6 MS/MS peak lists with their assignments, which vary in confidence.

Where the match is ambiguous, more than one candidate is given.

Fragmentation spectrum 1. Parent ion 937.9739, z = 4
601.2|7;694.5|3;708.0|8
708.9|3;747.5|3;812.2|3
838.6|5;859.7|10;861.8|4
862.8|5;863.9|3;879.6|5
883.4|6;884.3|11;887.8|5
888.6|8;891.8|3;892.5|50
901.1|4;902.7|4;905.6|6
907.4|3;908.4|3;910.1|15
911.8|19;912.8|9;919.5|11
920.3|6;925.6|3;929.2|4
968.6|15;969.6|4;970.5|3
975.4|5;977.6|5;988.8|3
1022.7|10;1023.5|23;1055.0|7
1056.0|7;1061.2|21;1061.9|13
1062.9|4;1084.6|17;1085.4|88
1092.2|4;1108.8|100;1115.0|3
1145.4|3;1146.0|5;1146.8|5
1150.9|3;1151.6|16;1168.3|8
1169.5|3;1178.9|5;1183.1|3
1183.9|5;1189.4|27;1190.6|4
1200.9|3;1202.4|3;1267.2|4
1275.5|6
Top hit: LANQAADYFGDAFKQC[Carbamidomethyl]QYKDTLPKEVFPTLAAK 99%
Precursor error: +1.5 ppm
Neutral mass: 3747.866 Da
Peaks accounted for: 747.5 y(7) | 708.0 y(13) 2+ | 1022.7 y(26) 3+ | 1061.2 y(27) 3+ | 1084.6 y(28) 3+ | 1023.5 a(10) | 968.6 b(25) 3+ or y(25) 3+

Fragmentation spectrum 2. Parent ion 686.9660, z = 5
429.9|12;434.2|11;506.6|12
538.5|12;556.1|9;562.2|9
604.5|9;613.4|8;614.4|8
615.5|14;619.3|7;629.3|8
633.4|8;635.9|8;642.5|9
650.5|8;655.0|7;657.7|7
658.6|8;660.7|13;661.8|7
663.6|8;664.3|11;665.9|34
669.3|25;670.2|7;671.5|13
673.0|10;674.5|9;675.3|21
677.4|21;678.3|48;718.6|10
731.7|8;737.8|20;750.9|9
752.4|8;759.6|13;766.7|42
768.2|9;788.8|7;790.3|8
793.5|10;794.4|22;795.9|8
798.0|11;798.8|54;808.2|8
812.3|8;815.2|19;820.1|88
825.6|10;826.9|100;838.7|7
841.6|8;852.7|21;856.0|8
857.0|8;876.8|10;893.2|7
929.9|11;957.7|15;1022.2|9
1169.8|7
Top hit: no reliable match
Neutral mass: 3429.794 Da

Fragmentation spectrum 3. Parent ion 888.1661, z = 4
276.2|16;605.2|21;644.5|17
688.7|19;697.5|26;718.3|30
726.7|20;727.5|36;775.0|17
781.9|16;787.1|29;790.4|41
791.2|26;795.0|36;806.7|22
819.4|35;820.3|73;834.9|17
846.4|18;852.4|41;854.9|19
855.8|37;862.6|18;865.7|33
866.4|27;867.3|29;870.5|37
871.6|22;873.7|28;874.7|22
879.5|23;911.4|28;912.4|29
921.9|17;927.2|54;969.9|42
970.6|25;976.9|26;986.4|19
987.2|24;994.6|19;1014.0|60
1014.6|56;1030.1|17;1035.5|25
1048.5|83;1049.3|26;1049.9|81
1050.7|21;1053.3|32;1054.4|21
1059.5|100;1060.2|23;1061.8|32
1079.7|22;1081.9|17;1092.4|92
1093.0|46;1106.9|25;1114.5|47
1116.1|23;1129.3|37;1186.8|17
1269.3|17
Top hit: unknown
Neutral mass: 3548.635 Da

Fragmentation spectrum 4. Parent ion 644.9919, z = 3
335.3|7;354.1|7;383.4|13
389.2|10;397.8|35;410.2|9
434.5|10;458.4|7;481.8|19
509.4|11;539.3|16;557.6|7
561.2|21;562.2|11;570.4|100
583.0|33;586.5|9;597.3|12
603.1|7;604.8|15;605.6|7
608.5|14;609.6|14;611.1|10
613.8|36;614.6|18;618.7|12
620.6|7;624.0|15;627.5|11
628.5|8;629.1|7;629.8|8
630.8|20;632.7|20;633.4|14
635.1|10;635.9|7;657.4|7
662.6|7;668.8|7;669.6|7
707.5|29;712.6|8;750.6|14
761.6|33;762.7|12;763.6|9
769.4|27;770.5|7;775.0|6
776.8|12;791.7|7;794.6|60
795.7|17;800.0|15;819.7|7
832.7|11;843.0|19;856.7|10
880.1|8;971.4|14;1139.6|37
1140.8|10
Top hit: LRLPQVSPADSGDYVC[Carbamidomethyl]R 99%
Precursor error: +0.8 ppm
Neutral mass: 1931.954 Da
Peaks accounted for: 335.3 y(2) | 597.3 y(4) | 769.4 y(6) | 971.4 y(8) | 1139.6 y(10) | 570.4 y(10) 2+ | 613.8 y(11) 2+ | 832.7 y(15) 2+ | 383.4 b(3) | 608.5 b(5) | 707.5 b(6) | 794.6 b(7) | 397.8 b(7) 2+ | 481.8 b(9) 2+ | 539.3 b(10) 2+ | 583.0 b(11) 2+ | 668.8 b(13) 2+ | 750.6 b(14) 2+ | 800.0 b(15) 2+ | 880.1 b(16) 2+ | 770.5 y(6) isotope | 795.7 b(7) isotope | 1140.8 y(10) isotope

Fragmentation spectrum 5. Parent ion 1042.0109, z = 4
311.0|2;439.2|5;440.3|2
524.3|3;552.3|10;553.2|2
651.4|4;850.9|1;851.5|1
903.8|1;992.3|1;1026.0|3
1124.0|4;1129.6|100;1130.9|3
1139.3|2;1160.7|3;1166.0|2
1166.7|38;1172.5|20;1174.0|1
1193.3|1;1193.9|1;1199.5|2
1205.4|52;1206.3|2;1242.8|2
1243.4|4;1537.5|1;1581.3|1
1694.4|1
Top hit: not identified
Neutral mass: 4164.014 Da

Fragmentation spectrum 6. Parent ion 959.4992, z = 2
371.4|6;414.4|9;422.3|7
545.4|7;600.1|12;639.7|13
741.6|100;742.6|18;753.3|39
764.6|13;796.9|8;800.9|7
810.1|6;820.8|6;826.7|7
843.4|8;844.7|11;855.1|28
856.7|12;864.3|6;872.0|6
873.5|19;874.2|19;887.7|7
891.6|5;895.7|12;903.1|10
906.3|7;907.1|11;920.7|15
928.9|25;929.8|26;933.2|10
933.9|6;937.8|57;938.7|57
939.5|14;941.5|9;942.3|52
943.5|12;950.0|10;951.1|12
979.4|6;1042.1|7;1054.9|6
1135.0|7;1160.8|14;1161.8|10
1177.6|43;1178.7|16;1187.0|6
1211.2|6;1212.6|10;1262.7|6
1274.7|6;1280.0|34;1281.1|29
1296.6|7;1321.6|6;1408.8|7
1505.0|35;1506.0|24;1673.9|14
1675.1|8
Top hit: none found
Neutral mass: 1916.984 Da

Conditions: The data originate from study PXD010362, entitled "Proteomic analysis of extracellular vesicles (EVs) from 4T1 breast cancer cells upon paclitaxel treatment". The sample was obtained from Mus musculus. The study asks how chemotherapy changes the protein cargo of extracellular vesicles released by mouse 4T1 breast cancer cells. Cells were treated for 72 h with paclitaxel or its vehicle, cremophor, and EVs were isolated by ultracentrifugation for proteomics. Two acquisition batches each hold paired paclitaxel and vehicle samples. Analysis was carried out on LTQ Orbitrap Elite. Low-resolution MS/MS; allow 0.5 m/z on fragment masses.